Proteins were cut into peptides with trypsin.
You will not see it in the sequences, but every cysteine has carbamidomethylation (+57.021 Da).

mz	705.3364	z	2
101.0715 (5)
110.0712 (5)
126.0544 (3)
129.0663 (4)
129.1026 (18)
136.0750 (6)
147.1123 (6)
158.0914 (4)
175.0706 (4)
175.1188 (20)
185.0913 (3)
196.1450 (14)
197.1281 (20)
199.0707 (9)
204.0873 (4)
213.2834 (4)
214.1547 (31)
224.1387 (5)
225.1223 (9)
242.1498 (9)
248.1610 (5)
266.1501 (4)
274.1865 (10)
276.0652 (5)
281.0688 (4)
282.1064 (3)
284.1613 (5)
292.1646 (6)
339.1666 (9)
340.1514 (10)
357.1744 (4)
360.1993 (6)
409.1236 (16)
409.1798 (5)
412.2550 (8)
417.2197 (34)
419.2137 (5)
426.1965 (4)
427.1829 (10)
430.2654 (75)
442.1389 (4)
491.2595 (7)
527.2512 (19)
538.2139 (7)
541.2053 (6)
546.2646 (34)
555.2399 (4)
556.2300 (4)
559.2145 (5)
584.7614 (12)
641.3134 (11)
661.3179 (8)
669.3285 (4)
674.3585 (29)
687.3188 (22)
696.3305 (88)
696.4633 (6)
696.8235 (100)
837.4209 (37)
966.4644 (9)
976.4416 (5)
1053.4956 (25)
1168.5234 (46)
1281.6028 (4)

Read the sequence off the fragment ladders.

The neutral mass calculated from the precursor m/z 705.3364 and charge 2+ is 1408.658 Da.

y series, read from the C-terminus, beginning at water plus a proton (19.018):
y1 175.1188: +156.1010 = R
y3 360.1993: +185.0805 = a gap (could be A + N, or G + Q, in either order)
y4 417.2197: +57.0204 = G
y5 546.2646: +129.0449 = E
y6 674.3585: +128.0939 = K
y7 837.4209: +163.0624 = Y
y8 966.4644: +129.0435 = E
y9 1053.4956: +87.0312 = S
y10 1168.5234: +115.0278 = D
y11 1281.6028: +113.0794 = L/I
The last y ion falls 128.06 short of MH+, which corresponds to Q

b series, N-terminal residue first, counted from a proton (1.007):
b2 242.1498: +241.1425 = a gap (could be L/I + Q, in either order)
b3 357.1744: +115.0246 = D

These steps get as far as QLDSEYKEG<185.0805>R, leaving the gaps open. L is written for L/I.

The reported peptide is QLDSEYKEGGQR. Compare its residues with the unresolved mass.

GQ weighs 185.080, for the gap of 185.0805.
Whole peptide: calculated 1408.658 Da, measured 1408.658.

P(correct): 99%
Annotation:
  175.1188 y1 +R
  360.1993 y3 +GQ
  417.2197 y4 +G
  546.2646 y5 +E
  674.3585 y6 +K
  837.4209 y7 +Y
  419.2137 y7^2
  966.4644 y8 +E
  1053.4956 y9 +S
  527.2512 y9^2
  1168.5234 y10 +D
  584.7614 y10^2
  1281.6028 y11 +L
  641.3134 y11^2
  242.1498 b2 +QL
  357.1744 b3 +D
  158.0914 y1-17
  224.1387 b2-18
  225.1223 b2-17
  339.1666 b3-18
  340.1514 b3-17
  426.1965 b4-18
  427.1829 b4-17
  555.2399 b5-18
  556.2300 b5-17
  101.0715 a1
  214.1547 a2
  696.3305 parent-18^2
  696.8235 parent-17^2
  292.1646 internal-YK
  136.0750 imm(Y)